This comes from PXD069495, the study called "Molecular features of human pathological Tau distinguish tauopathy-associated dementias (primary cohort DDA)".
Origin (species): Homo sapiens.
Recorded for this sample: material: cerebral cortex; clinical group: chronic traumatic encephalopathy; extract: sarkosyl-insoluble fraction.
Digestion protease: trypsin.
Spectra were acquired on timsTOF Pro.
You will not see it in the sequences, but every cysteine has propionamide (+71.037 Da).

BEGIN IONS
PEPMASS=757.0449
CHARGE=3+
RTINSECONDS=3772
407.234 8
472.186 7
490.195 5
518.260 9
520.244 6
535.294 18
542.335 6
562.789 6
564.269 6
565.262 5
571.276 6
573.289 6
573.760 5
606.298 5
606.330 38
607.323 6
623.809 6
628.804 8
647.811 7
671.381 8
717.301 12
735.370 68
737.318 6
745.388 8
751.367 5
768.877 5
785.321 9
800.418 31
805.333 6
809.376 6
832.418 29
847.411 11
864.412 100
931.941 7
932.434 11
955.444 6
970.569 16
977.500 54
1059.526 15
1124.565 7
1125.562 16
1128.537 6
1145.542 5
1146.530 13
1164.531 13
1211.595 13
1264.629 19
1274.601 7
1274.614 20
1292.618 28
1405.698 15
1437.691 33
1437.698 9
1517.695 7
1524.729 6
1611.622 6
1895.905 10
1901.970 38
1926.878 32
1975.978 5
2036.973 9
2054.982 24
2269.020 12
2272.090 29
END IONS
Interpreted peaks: 407.234 [y3]; 490.195 [int PGTM(+15.99)S]; 518.260 [y4-NH3]; 535.294 [y4]; 562.789 [y9 2+]; 564.269 [b11-H2O 2+]; 573.289 [b11 2+]; 606.298 [y10 2+]; 606.330 [y5]; 735.370 [y6]; 745.388 [b7]; 751.367 [precursor-NH3 3+]; 800.418 [y7-CH4SO]; 832.418 [b8]; 864.412 [y7]; 931.941 [b17 2+]; 955.444 [y17-NH3 2+]; 977.500 [y8]; 1124.565 [y9]; 1128.537 [b11-NH3]; 1145.542 [b11]; 1211.595 [y10]; 1264.629 [a12]; 1274.614 [b12-H2O]; 1292.618 [b12]; 1405.698 [b13]; 1437.691 [y12]; 1517.695 [b14-NH3]; 1524.729 [y13]; 1926.878 [y17]; 1975.978 [b18]; 2036.973 [y18-H2O]; 2054.982 [y18]
Putative IDs:
1) TLKPGTM(+15.99)SPESFLEEAQIM(+15.99)K, probability 99%
Chemical formula: C98H161N23O34S2 | Monoisotopic mass: 2268.1018 Da | Share of listed intensity explained: 67% | Cleavages seen: 13 of 19 | Protein match: Tyrosine-protein kinase Fyn (FYN, P06241) | Order not fixed by the main ion series: T1-L2, P4-M7, P9-E10, M19-K20